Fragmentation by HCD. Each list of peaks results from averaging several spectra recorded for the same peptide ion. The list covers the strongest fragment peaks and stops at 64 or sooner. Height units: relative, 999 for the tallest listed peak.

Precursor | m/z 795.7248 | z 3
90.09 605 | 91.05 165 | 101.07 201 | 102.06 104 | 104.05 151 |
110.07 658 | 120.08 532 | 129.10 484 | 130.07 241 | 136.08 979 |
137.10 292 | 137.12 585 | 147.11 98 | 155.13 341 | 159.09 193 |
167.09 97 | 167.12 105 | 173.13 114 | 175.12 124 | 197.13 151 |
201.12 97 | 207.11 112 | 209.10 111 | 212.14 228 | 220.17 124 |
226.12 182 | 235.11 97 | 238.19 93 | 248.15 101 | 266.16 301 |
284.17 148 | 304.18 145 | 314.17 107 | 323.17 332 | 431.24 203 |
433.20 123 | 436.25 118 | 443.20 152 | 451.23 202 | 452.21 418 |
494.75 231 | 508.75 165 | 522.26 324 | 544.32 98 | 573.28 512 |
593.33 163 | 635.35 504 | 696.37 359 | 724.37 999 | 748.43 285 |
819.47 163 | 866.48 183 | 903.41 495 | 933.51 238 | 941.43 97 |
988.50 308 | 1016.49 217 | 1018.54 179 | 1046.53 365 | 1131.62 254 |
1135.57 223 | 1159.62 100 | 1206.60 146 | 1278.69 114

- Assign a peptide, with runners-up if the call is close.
  HR(+10)GPDWSGIYASDNAILAHER(+10) - 99%

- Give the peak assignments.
  136.08 = imm Y, 110.07 = imm H, 573.28 = b5, 635.35 = y5, 903.41 = b8, 452.21 = b8^2, 522.26 = y4, 988.50 = a9, 748.43 = y6, 933.51 = y8, 1135.57 = y10, 1016.49 = b9, 451.23 = y3, 159.09 = imm W, 226.12 = y3^2, 508.75 = b9^2, 819.47 = y7, 443.20 = b8-H2O^2, 1206.60 = y11, 304.18 = b2, 314.17 = y2, 167.12 = y1-H2O, 102.06 = imm E